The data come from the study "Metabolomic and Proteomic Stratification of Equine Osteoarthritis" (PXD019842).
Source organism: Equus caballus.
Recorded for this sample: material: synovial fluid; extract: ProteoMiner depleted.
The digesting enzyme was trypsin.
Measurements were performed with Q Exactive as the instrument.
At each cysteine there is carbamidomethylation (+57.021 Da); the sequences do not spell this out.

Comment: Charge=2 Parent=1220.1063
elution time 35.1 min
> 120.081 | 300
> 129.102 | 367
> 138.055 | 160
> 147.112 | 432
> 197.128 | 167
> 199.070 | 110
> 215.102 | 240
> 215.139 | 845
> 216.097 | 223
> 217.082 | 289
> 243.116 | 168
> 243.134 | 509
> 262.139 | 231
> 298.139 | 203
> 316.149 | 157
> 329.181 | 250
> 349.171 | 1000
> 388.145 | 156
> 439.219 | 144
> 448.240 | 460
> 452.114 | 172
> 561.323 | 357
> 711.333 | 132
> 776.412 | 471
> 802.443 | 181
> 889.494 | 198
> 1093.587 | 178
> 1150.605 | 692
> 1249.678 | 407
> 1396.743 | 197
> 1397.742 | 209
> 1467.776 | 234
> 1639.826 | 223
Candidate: EIVDTNGAGDAFVGGFLSQLVSDK (confident)
Modifications: none
Monoisotopic mass: 2438.1965 Da
Error: +0.6 ppm
Intensity explained: 92%
Cleavages seen: 14 of 23
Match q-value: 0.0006
Observed mass: 2438.198 Da
Annotated peaks:
> 120.081 | 300 imm. F
> 129.102 | 367 y1-H2O+
> 138.055 | 160 unknown
> 147.112 | 432 y1+
> 197.128 | 167 unknown
> 199.070 | 110 int. DT-H2O
> 215.102 | 240 int. VD
> 215.139 | 845 a2+
> 216.097 | 223 int. TN
> 217.082 | 289 int. DT
> 243.116 | 168 unknown
> 243.134 | 509 b2+
> 262.139 | 231 y2+
> 298.139 | 203 int. VDT-H2O
> 316.149 | 157 int. VDT
> 329.181 | 250 int. LSQ
> 349.171 | 1000 y3+
> 388.145 | 156 int. DTNG
> 439.219 | 144 b4-H2O+
> 448.240 | 460 y4+
> 452.114 | 172 unknown
> 561.323 | 357 y5+
> 711.333 | 132 b7-H2O+
> 776.412 | 471 y7+
> 802.443 | 181 unknown
> 889.494 | 198 y8+
> 1093.587 | 178 y10+
> 1150.605 | 692 y11+
> 1249.678 | 407 y12+
> 1396.743 | 197 y13+
> 1397.742 | 209 y13+ 13C
> 1467.776 | 234 y14+
> 1639.826 | 223 y16+